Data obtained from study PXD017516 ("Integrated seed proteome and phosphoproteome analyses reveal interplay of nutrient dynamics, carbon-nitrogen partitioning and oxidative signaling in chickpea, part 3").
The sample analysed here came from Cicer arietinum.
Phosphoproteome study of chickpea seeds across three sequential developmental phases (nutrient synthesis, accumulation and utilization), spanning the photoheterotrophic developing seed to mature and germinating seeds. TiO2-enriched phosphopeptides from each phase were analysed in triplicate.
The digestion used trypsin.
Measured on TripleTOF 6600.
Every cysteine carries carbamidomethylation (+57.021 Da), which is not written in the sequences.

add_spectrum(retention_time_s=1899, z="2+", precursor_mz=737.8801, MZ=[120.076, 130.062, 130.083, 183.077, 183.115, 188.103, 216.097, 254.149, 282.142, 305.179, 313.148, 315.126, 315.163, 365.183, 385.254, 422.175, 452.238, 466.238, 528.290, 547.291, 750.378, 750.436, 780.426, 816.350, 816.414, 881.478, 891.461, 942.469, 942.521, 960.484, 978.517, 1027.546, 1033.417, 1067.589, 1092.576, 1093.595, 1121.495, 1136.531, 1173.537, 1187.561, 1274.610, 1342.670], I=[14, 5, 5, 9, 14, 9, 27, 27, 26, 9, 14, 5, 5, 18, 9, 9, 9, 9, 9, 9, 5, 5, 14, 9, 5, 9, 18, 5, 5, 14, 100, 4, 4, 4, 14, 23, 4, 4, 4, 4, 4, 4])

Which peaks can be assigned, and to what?
183.08 -> b2, 188.10 -> internal TN-28, 216.10 -> internal TN, 254.15 -> a3, 282.14 -> b3, 305.18 -> y3, 313.15 -> internal TNP, 365.18 -> b4-18, 780.43 -> y7, 881.48 -> y8, 978.52 -> y9, 1092.58 -> y10

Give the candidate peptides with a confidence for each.
(pyro)-QAVTNPTNTLFGTK
Confidence in the match: 0.99

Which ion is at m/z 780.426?
Peak at m/z 780.426, assigned y7: the last 7 residues (NTLFGTK), charge 1+.

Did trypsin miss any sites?
Missed sites: 0.

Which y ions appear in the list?
y3, y7, y8, y9 and y10.

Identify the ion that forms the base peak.
That peak, m/z 978.517, is y9: the last 9 residues (PTNTLFGTK), charge 1+.